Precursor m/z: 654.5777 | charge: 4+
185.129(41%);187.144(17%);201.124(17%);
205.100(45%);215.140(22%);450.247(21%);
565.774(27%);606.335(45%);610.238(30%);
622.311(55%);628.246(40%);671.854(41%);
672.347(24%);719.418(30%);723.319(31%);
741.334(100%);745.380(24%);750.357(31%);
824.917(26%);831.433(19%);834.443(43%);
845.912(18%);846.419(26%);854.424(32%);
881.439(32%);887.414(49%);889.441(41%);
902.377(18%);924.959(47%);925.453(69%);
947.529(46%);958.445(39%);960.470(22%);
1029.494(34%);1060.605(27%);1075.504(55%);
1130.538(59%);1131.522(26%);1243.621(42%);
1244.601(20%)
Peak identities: 750.357 -> y6, 887.414 -> y7, 958.445 -> y8, 1029.494 -> y9, 1130.538 -> y10, 565.774 -> y10^2, 1243.621 -> y11, 622.311 -> y11^2, 671.854 -> y12^2, 745.380 -> y13^2, 845.912 -> y15^2, 881.439 -> y16^2, 628.246 -> b6, 741.334 -> b7, 854.424 -> b8, 925.453 -> b9, 610.238 -> b6-18, 723.319 -> b7-18, 924.959 -> b18-17^2, 185.129 -> internal IA, 187.144 -> internal TL-28, 201.124 -> internal IS, 215.140 -> internal TL, 846.419 -> y15^2 iso1
Proposed sequence: HTC(+71.04)GGTLIASNFVLTAAHC(+57.02)ISNTR - likely

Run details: Protein cleavage by trypsin. Measured on Q Exactive HF.